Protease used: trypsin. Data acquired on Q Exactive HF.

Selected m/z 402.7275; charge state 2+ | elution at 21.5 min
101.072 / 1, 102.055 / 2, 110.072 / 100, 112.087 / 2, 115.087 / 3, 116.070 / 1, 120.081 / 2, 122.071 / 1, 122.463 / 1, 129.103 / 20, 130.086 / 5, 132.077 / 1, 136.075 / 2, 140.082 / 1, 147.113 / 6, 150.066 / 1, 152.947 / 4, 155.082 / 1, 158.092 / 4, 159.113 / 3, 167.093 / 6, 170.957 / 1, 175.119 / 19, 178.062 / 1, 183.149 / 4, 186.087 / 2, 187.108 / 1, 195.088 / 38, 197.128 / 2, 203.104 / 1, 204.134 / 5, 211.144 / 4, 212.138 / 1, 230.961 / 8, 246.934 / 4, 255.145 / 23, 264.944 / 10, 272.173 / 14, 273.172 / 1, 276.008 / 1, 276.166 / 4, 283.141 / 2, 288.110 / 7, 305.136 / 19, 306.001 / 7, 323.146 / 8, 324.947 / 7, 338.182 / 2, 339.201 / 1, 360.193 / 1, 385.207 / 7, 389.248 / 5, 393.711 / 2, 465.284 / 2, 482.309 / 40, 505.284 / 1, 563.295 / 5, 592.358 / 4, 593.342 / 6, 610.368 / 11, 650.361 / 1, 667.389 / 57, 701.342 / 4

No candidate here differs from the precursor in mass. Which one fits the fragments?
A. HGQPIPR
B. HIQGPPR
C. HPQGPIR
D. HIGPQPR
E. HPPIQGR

A = HGQPIPR.

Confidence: very strong
Ions assigned:
immonium H	110.072
y6	667.389
y4	482.309
b2	195.088
y2-NH3	255.145
y1	175.119
b3-H2O	305.136
y2	272.173
y5	610.368
b3	323.146
a2	167.093
y5-NH3	593.342
y1-NH3	158.092
internal PI	211.144
internal PI-CO	183.149
immonium R-NH3	112.087
internal GQP	283.141
internal GQ	186.087
y4-NH3	465.284
y6-NH3	650.361
internal QPI	339.201
immonium Q	101.072